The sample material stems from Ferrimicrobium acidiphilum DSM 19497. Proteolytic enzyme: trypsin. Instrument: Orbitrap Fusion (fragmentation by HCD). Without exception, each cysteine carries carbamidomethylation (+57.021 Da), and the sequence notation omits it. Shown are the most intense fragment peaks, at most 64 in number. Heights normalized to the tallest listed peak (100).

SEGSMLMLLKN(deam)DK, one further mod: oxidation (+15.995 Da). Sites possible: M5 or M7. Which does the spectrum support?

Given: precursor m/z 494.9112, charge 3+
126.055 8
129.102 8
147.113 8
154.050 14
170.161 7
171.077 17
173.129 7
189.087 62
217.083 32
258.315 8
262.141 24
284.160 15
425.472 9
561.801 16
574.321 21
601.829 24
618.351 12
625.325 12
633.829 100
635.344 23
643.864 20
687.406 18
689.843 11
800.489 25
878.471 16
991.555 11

Evidence: y(7) at 878.471 and y(8) at 991.555. Fits M7. Does not fit M5. The peptide is SEGSMLM(ox)LLKN(deam)DK, with the modification on M7.

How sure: 0.98
Ions assigned: 129.102 y(1)-H2O | 147.113 y(1) | 189.087 y(3) 2+ | 217.083 b(2) | 262.141 y(2) | 561.801 y(9) 2+ | 601.829 y(11)-CH4SO 2+ | 618.351 y(5) | 633.829 y(11) 2+ | 689.843 y(12)-NH3 2+ | 878.471 y(7) | 991.555 y(8)